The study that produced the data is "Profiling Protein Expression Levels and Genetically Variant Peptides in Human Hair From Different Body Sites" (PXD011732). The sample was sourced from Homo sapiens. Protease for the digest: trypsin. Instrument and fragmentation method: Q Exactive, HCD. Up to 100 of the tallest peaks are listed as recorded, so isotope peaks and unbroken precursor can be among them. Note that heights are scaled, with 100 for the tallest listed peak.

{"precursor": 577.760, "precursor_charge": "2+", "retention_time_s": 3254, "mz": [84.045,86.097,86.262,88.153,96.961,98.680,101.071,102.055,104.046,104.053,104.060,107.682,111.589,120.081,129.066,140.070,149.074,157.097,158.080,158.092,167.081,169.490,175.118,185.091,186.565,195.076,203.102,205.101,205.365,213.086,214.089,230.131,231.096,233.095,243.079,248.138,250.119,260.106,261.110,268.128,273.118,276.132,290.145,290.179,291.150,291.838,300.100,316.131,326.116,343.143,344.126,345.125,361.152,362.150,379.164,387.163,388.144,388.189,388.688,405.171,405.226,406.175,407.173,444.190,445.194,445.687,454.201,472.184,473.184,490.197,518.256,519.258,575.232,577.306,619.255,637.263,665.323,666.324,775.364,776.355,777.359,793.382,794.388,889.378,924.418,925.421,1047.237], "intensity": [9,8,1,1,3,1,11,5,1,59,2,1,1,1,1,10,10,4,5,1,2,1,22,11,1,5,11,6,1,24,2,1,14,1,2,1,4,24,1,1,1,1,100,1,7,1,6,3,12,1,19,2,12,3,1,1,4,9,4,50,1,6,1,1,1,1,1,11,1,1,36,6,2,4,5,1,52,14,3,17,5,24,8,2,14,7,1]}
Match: ETMQFLN[+0.9840]DR 0.99
Molecular formula: C48H75N13O18S; Calculated mass: 1153.5074 Da; Share of listed intensity explained: 85%; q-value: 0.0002; Precursor neutral mass: 1153.505 Da; Residues the ladder does not order: E1-T2
Peaks accounted for: [(175.118, "y1 +R"), (290.145, "y2 +D"), (405.171, "y3 +N[+0.9840]"), (518.256, "y4 +L"), (665.323, "y5 +F"), (793.382, "y6 +Q"), (924.418, "y7 +M"), (231.096, "b2 +ET"), (490.197, "b4 +MQ"), (637.263, "b5 +F"), (158.092, "y1-NH3"), (273.118, "y2-NH3"), (387.163, "y3-H2O"), (388.144, "y3-NH3"), (775.364, "y6-H2O"), (776.355, "y6-NH3"), (388.189, "y6-H2O 2+"), (454.201, "y7-NH3 2+"), (213.086, "b2-H2O"), (344.126, "b3-H2O"), (472.184, "b4-H2O"), (619.255, "b5-H2O"), (102.055, "a1"), (203.102, "a2"), (205.101, "internal-TM-CO"), (233.095, "internal-TM"), (248.138, "internal-QF-CO"), (260.106, "internal-MQ"), (276.132, "internal-QF"), (343.143, "internal-TMQ-H2O"), (361.152, "internal-TMQ"), (407.173, "internal-MQF"), (84.045, "imm E-H2O"), (86.097, "imm L/I"), (101.071, "imm Q"), (104.053, "imm M"), (120.081, "imm F"), (214.089, "b2-H2O 13C"), (261.110, "internal-MQ 13C"), (291.150, "y2 13C"), (388.688, "y6-H2O 2+ 13C"), (406.175, "y3 13C"), (473.184, "b4-H2O 13C"), (519.258, "y4 13C"), (666.324, "y5 13C"), (777.359, "y6-NH3 13C"), (794.388, "y6 13C"), (925.421, "y7 13C")]